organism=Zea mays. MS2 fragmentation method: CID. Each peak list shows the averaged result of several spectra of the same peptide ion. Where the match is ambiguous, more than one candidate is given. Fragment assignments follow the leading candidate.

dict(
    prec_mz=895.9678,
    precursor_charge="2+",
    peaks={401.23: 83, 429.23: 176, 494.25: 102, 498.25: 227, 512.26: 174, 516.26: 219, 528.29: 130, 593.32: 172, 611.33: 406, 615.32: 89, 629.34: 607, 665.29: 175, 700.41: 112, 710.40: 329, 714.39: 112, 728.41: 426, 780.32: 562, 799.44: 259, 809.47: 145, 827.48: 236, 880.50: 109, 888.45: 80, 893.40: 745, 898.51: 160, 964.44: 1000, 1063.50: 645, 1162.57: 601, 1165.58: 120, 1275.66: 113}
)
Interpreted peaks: 665.29 y5, 780.32 y6, 893.40 y7, 964.44 y8, 1063.50 y9, 1162.57 y10, 1275.66 y11, 429.23 b4, 516.26 b5, 629.34 b6, 728.41 b7, 827.48 b8, 898.51 b9, 498.25 b5-H2O, 611.33 b6-H2O, 710.40 b7-H2O, 809.47 b8-H2O, 880.50 b9-H2O, 401.23 a4, 700.41 a7
Best hit: VSLESIVVAIDDFNNR (confidence 99%)
Modified residues: none | Calculated mass: 1789.9210 Da | Order not shown by the fragments: V1-E4, D12-R16